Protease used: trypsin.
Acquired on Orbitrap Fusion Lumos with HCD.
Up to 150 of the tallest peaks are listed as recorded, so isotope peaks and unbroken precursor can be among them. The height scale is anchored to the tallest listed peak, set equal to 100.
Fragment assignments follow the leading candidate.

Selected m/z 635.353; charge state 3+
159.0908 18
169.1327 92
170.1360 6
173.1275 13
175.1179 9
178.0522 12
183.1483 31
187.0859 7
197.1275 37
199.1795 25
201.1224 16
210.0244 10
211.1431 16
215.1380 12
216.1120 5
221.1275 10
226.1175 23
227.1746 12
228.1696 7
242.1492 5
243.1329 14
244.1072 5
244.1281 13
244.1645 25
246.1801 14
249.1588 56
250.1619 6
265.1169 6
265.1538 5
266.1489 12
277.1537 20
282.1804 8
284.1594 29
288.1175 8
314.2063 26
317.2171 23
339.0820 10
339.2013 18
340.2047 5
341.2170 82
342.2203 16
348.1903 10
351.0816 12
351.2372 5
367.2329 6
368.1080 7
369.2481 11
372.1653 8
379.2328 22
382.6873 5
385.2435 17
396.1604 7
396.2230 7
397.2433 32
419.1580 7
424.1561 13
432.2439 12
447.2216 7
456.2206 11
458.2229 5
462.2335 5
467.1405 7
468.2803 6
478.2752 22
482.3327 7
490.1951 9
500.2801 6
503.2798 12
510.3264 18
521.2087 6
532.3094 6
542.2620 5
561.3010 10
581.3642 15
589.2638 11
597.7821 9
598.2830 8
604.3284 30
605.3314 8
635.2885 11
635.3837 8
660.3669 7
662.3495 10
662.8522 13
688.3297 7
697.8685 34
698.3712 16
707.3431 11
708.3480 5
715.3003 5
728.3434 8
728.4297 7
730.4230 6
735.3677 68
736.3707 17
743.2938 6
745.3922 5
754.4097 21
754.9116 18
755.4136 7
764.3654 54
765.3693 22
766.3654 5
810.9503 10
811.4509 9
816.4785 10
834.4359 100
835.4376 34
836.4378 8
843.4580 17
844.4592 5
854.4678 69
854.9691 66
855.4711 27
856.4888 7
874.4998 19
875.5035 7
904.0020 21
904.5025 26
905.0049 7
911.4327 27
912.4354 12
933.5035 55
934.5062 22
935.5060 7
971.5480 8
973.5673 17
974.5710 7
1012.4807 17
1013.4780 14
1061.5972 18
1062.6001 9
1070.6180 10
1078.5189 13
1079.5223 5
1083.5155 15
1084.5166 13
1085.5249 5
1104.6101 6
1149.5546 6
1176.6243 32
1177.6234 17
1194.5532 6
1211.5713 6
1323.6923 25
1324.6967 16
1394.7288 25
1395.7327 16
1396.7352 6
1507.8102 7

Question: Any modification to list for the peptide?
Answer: No, there is none to report.

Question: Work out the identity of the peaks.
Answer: 169.1327 a2, 170.1360 a2 isotope, 173.1275 int(SL-28), 197.1275 b2, 199.1795 int(LI-28), 201.1224 int(SL), 227.1746 int(LI), 228.1696 y2-18, 244.1281 int(DK), 246.1801 y2, 266.1489 b3-18, 284.1594 b3, 288.1175 int(TAD), 314.2063 int(SLI), 317.2171 y3, 369.2481 a4, 379.2328 b4-18, 385.2435 int(SLIA), 397.2433 b4, 419.1580 int(MTAD), 432.2439 y4, 447.2216 int(IAFD), 462.2335 int(AFDK), 482.3327 a5, 503.2798 y5, 510.3264 b5, 581.3642 b6, 604.3284 y6, 605.3314 y6 isotope, 662.3495 y12^2, 662.8522 y12^2 isotope, 697.8685 y13^2, 698.3712 y13^2 isotope, 728.4297 b7, 735.3677 y7, 736.3707 y7 isotope, 754.4097 y14^2, 754.9116 y14^2 isotope, 755.4136 y14^2 2nd isotope, 810.9503 y15^2, 811.4509 y15^2 isotope, 834.4359 y8, 835.4376 y8 isotope, 836.4378 y8 2nd isotope, 843.4580 b8, 844.4592 b8 isotope, 854.4678 y16^2, 854.9691 y16^2 isotope, 855.4711 y16^2 2nd isotope, 904.0020 y17^2, 904.5025 y17^2 isotope, 905.0049 y17^2 2nd isotope, 933.5035 y9, 934.5062 y9 isotope, 935.5060 y9 2nd isotope, 971.5480 b9, 1061.5972 y10, 1062.6001 y10 isotope, 1070.6180 b10, 1176.6243 y11, 1177.6234 y11 isotope, 1323.6923 y12, 1324.6967 y12 isotope, 1394.7288 y13, 1395.7327 y13 isotope, 1396.7352 y13 2nd isotope, 1507.8102 y14

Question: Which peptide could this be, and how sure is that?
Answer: PVSLIAFDKVVMTADAVK
Assignment confidence: 99%